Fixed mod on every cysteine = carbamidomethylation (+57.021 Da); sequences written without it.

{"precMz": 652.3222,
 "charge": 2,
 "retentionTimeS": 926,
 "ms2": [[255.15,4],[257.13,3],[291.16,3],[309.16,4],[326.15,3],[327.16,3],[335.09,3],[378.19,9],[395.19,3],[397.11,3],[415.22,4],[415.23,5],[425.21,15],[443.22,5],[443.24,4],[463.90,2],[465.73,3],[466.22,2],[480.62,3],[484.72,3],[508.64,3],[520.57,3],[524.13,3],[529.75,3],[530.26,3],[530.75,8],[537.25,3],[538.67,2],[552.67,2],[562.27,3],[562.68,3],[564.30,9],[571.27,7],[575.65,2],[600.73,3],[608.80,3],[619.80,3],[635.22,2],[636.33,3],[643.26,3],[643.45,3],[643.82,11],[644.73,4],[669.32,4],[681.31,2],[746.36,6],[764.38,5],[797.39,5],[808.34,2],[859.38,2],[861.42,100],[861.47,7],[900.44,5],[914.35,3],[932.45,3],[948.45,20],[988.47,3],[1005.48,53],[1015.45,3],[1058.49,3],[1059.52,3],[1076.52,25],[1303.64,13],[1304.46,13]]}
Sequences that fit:
#1 AGVAGSPEASVSGSK (99%)
PTMs: none
Chemical formula: C53H90N16O22
Calculated mass: 1302.6416 Da
Mass error: -9.0 ppm
Explained intensity: 66%
Backbone bonds with an ion: 9 of 14
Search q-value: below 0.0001
Protein's organism: Bos taurus
Stretches of unproven order: A1-V3, S10-V11, G13-K15
Marked peaks:
y3	291.16
y4	378.19
b6-H2O	425.21
b6	443.22
y10-H2O++	465.73
y10-NH3++	466.22
y12-H2O++	529.75
y6	564.30
PEASVS internal	571.27
precursor-NH3++	643.82
b8	669.32
y8-H2O	746.36
y8	764.38
y9	861.42
y10	948.45
y11-NH3	988.47
y11	1005.48
y12-H2O	1058.49
y12	1076.52
precursor	1303.64

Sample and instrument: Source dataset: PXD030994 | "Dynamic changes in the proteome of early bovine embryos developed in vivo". Organism of origin: Bos taurus. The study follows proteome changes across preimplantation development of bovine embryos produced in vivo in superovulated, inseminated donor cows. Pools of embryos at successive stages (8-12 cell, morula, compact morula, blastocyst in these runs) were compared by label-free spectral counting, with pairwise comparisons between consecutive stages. The sample: strain: Holstein (donor dams); material: pooled embryos; setting: developed in vivo; time: blastocyst. Protease: trypsin. These spectra were measured on timsTOF Pro.